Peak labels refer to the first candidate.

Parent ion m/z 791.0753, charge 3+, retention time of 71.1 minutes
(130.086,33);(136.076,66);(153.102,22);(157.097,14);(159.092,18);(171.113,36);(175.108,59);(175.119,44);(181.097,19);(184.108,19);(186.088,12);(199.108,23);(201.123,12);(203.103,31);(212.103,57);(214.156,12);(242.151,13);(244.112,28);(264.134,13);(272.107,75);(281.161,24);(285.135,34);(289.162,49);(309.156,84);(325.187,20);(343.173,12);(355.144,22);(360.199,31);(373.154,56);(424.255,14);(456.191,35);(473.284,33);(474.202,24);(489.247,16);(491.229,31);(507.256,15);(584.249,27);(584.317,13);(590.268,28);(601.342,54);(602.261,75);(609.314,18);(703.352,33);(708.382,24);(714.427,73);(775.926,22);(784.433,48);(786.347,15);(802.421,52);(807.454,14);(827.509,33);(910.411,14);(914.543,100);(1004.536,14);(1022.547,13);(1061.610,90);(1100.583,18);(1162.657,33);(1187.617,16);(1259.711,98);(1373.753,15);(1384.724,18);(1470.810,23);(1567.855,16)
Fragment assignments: 175.119 [y1 +R], 360.199 [y3 +GQ], 473.284 [y4 +I], 601.342 [y5 +Q], 714.427 [y6 +L], 827.509 [y7 +L], 914.543 [y8 +S], 1061.610 [y9 +F], 1162.657 [y10 +T], 1259.711 [y11 +P], 1373.753 [y12 +N], 1470.810 [y13 +P], 1567.855 [y14 +P], 784.433 [y14²⁺], 474.202 [b4], 343.173 [y3-NH3], 584.317 [y5-NH3], 775.926 [y14-NH3²⁺], 456.191 [b4-H2O], 786.347 [b7-H2O], 309.156 [internal PPN], 507.256 [internal PPNPT]
Likeliest peptide: (carb)-TTPMTTQPPNPTFSLLQIGQR
P(correct): 0.99
Modifications: carbamylation on the N-terminus
Formula: C103H167N29O33S
Calculated mass: 2370.2002 Da
Explained intensity: 43%
Protein: Calcium-activated chloride channel regulator 1 (CLCA1, A8K7I4)
Location: 285-305
Protein's organism: Homo sapiens

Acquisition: Species sampled: Homo sapiens. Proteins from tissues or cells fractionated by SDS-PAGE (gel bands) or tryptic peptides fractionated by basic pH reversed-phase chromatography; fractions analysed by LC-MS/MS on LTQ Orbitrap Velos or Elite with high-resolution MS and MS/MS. The sample: clinical group: histologically normal; time: fetal; material: gut; extract: SDS-PAGE gel protein fractionation; method: gel fractionation, LTQ Orbitrap Velos; fraction: 09. The proteins underwent trypsin digestion. MS2 fragmentation method: HCD.